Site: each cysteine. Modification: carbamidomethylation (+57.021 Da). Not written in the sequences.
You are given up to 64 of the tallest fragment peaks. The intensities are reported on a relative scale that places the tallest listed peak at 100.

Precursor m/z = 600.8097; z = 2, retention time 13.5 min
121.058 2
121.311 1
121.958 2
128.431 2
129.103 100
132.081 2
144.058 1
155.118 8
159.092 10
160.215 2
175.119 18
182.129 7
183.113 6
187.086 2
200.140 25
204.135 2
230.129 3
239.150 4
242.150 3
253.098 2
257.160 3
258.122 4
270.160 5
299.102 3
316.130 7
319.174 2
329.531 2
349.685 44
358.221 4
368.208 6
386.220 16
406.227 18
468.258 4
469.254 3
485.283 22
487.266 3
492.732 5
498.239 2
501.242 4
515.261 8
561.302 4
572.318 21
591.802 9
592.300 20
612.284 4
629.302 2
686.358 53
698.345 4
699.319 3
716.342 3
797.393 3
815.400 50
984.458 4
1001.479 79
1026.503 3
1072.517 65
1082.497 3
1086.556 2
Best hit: KAWENSPNVR (very high)
Chemical formula: C52H81N17O16
Error: +0.1 ppm
Intensity explained: 68%
Bonds covered: 7 of 9
Protein: Protein PRRC2C (PRRC2C, Q9Y520)
Protein positions: 2255-2264
Organism: Homo sapiens
Neutral mass: 1199.605 Da
Fragment ions:
imm. W	159.09
y1	175.12
b2-H2O	182.13
b2-NH3	183.11
b2	200.14
AW-CO internal	230.13
y2-NH3	257.16
AW internal	258.12
WE internal	316.13
a3	358.22
b3-H2O	368.21
b3	386.22
y4-NH3	468.26
y4	485.28
a4	487.27
y8-NH3²⁺	492.73
b4-NH3	498.24
y8²⁺	501.24
b4	515.26
y5	572.32
p-H2O²⁺	591.80
p-NH3²⁺	592.30
b5-NH3	612.28
b5	629.30
y6	686.36
b6-NH3	699.32
b6	716.34
y7-H2O	797.39
y7	815.40
y8-NH3	984.46
y8	1001.48
b9	1026.50
y9	1072.52

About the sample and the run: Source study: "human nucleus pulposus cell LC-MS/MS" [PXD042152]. Sample organism: Homo sapiens. Conditions of this sample: material: nucleus pulposus cells; treatment: antibody immunoprecipitation; extract: co-immunoprecipitate, SDS-PAGE in-gel digest. Cleavage enzyme: trypsin. Measured on Q Exactive (HCD).